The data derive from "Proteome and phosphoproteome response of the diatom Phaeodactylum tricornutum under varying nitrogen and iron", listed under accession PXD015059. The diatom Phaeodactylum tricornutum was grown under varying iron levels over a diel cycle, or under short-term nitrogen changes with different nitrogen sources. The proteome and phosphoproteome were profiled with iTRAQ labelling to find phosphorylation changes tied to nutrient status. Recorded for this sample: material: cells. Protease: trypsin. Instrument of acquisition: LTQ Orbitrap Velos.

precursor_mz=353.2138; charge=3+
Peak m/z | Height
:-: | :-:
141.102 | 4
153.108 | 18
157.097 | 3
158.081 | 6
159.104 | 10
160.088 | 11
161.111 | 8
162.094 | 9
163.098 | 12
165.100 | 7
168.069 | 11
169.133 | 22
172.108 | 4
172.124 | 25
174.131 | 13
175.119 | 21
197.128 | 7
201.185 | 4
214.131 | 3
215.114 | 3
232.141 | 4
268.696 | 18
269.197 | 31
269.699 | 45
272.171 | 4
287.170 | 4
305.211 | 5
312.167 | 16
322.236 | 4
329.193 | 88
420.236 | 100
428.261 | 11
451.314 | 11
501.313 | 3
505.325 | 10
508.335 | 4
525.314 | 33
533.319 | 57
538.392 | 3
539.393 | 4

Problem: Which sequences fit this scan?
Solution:
1. (+304.21)-DLPVPGR (99%)

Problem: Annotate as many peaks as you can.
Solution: 175.12 y1+; 232.14 y2+; 329.19 y3+; 165.10 y3++; 428.26 y4+; 525.31 y5+; 420.24 b1+; 533.32 b2+; 214.13 y2-H2O+; 215.11 y2-NH3+; 312.17 y3-NH3+; 505.33 a2+; 169.13 int. PV-CO; 197.13 int. PV; 305.21 whole tag

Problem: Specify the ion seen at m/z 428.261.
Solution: The peak at m/z 428.261 is assigned to y4+, which represents the last 4 residues (VPGR), charge 1+.